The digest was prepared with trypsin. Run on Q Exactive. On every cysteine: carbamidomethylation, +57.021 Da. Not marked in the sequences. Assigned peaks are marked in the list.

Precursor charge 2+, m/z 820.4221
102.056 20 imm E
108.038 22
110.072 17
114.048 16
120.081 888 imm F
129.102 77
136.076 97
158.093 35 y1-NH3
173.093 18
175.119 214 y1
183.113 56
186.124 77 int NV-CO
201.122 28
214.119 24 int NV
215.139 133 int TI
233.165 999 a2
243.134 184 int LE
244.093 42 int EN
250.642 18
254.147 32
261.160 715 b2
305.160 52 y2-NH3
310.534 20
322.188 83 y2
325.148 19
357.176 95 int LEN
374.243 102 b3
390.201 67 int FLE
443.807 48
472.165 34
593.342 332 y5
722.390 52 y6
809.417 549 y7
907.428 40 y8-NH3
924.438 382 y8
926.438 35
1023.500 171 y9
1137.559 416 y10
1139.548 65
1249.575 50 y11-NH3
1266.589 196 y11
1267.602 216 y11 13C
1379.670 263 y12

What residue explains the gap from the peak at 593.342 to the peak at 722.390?
The difference is 129.048, which corresponds to glutamate (E), residue mass 129.043.

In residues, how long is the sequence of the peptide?
14 residues in total.

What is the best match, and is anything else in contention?
* LFLENVDSEGTIFR [99%]

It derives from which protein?
Uncharacterized protein (TPHV1_500041, A0A0B7H1W0, Treponema phagedenis), residues 233 to 246 (not unique: other genes encoding it, 1).

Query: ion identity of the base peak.
What appears at m/z 233.165 is a2, namely the first 2 residues (LF), charge 1+, minus CO.

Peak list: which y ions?
y1, y2, y5, y6, y7, y8, y9, y10, y11 and y12.

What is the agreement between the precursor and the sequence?
The error is +2.6 ppm, given a calculated m/z of 820.4199.